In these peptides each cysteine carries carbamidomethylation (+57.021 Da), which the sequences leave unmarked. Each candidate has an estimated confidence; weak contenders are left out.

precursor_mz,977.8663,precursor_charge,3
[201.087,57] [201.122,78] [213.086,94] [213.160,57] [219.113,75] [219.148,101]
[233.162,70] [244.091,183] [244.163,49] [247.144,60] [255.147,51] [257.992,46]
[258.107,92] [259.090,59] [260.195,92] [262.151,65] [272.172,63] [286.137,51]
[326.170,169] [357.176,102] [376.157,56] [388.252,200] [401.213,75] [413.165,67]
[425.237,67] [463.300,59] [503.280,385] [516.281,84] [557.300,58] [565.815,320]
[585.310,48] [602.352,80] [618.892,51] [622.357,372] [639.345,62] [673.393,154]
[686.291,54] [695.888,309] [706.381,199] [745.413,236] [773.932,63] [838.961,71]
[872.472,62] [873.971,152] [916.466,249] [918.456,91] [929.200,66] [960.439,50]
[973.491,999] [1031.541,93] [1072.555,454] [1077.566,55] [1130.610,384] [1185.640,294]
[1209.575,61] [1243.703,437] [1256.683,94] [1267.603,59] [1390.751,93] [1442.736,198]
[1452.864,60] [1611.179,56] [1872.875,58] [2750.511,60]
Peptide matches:
1. LVHINEPDLVLFVGEALVGNEAVDQLK - 99%
Mods: none; Error: +0.6 ppm; Intensity explained: 82%; Bonds covered: 20 of 26; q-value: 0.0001; Protein: SRP54-type proteins GTP-binding domain-containing protein (TRIADDRAFT_33282, B3SCE0); Protein positions: 514-540; Measured neutral mass: 2930.577 Da; Residues whose order the peaks leave open: L1-V2, H3-I4, N5-E6, P7-D8, N20-E21, L26-K27
Peaks accounted for:
ion	m/z
int. EA	201.087
int. PD	213.086
b2	213.160
int. FV-CO	219.148
int. NE	244.091
int. FV	247.144
int. GEA	258.107
y2	260.195
int. VGE	286.137
int. PDL	326.170
int. INE	357.176
y3	388.252
int. PDLV	425.237
b4	463.300
y4	503.280
b9^2	516.281
b10-NH3^2	557.300
b10^2	565.815
y5-NH3	585.310
y5	602.352
b11^2	622.357
y6	673.393
b12^2	695.888
b6	706.381
b13^2	745.413
b14^2	773.932
b16^2	873.971
y8	916.466
b8	918.456
y9	973.491
b9	1031.541
y10	1072.555
b10	1130.610
y11	1185.640
b11	1243.703
y12	1256.683
b12	1390.751
y14	1442.736

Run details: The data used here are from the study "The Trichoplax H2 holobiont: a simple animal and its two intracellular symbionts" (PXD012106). Origin (species): Trichoplax sp. H2. Experimental condition: material: whole animals. Proteins were digested with trypsin. Fragmentation was carried out by HCD, with Q Exactive as the instrument.